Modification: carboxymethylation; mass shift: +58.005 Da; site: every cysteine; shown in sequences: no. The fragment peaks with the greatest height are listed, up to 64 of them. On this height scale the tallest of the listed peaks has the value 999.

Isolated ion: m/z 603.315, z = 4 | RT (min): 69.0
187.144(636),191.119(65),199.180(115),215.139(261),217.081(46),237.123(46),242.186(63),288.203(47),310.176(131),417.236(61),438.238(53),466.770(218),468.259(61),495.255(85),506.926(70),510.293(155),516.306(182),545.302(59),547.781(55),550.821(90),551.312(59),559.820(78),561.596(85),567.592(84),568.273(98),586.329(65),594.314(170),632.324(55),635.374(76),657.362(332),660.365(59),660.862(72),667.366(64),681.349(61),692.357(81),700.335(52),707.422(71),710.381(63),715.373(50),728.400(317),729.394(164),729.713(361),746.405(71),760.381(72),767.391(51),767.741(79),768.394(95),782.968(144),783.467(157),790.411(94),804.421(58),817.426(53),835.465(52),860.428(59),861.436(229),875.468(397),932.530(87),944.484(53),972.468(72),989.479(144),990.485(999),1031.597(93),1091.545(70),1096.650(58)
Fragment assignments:
217.081: int(TD)
242.186: b2
310.176: y2
417.236: b8++
438.238: y7++
466.770: b9++
510.293: y4
516.306: b10++
550.821: b11-H2O++
551.312: b11-NH3++
559.820: b11++
657.362: y5
660.365: b13++
660.862: b13++ 13C
710.381: y6-H2O
728.400: y6
768.394: b15++
875.468: y7
932.530: b9
990.485: y8
1031.597: b10
1091.545: y9
Sequences that fit:
* KLPAHNTAVVSSNTDFAFSLYK (99%)
PTMs: none
Monoisotopic mass: 2409.2329 Da
Bond coverage: 12 of 21
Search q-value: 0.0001
Stretches of unproven order: K1-L2, P3-A8, S12-N13, S19-L20, Y21-K22

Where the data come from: The biological material was derived from Sus scrofa. Sample conditions: material: vocal fold; treatment: native (not decellularized). Peptides were generated by digestion with trypsin. The peptides were measured on Orbitrap Fusion.